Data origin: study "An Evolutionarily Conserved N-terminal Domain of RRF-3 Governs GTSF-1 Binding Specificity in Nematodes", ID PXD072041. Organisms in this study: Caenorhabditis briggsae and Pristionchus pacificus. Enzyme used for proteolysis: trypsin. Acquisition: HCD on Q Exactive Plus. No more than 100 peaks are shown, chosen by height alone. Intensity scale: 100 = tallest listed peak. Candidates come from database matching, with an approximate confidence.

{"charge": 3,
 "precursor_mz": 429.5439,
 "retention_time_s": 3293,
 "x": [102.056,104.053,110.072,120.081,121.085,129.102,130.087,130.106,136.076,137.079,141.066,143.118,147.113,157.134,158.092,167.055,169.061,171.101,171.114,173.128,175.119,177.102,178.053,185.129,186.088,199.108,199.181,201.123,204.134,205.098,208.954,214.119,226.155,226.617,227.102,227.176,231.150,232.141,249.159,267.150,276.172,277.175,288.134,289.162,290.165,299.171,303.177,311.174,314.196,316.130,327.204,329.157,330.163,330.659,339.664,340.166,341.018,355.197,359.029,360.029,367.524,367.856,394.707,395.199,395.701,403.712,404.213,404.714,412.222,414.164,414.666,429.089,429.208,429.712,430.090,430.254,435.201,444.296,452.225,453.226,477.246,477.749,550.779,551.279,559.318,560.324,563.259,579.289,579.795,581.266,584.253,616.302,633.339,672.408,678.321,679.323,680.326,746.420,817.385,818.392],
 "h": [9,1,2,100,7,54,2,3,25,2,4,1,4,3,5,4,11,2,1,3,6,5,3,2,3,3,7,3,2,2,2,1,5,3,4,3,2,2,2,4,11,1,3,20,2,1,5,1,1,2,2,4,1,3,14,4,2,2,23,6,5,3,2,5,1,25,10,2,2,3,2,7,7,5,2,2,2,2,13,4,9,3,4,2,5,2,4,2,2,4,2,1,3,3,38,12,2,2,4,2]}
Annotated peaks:
- a1, 102.06
- F immonium, 120.08
- F immonium 13C, 121.09
- Y immonium, 136.08
- Y immonium 13C, 137.08
- y1-NH3, 158.09
- b2-H2O, 169.06
- y1, 175.12
- GF-CO internal, 177.10
- PE-CO internal, 199.11
- GF internal, 205.10
- KP internal, 226.16
- y4++, 226.62
- PE internal, 227.10
- y2, 232.14
- FK internal, 276.17
- FK internal 13C, 277.18
- y3, 289.16
- y3 13C, 290.17
- b3-H2O, 316.13
- y6-H2O++, 330.66
- y6++, 339.66
- y6++ 13C, 340.17
- KPE internal, 355.20
- y9+++, 367.52
- y9+++ 13C, 367.86
- y7-H2O++, 394.71
- y7-NH3++, 395.20
- y7-NH3++ 13C, 395.70
- y7++, 403.71
- y7++ 13C, 404.21
- y7++ 13C2, 404.71
- y4-NH3, 435.20
- y4, 452.23
- y4 13C, 453.23
- y8++, 477.25
- y8++ 13C, 477.75
- y9++, 550.78
- y9++ 13C, 551.28
- y5-H2O, 563.26
- y10++, 579.29
- y10++ 13C, 579.80
- y5, 581.27
- y6, 678.32
- y6 13C, 679.32
- y6 13C2, 680.33
- b7-H2O, 817.39
- b7-H2O 13C, 818.39
First choice: EGFFKPEYGGR
Probability correct: 99%
Could also be: -
PTMs: none; Mass error: +0.6 ppm; Share of listed intensity explained: 65%; Bond coverage: 10 of 10; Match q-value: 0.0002; Protein: Cap-specific mRNA (nucleoside-2'-O-)-methyltransferase 2 (WBGene00118197, A0A2A6BF34); Protein's organism: Pristionchus pacificus; Neutral mass: 1285.610 Da
Likely also present: NAIDGVLR [z=2] - b2 186.09, b3 299.17, y4 444.30, y5 559.32, y6 672.41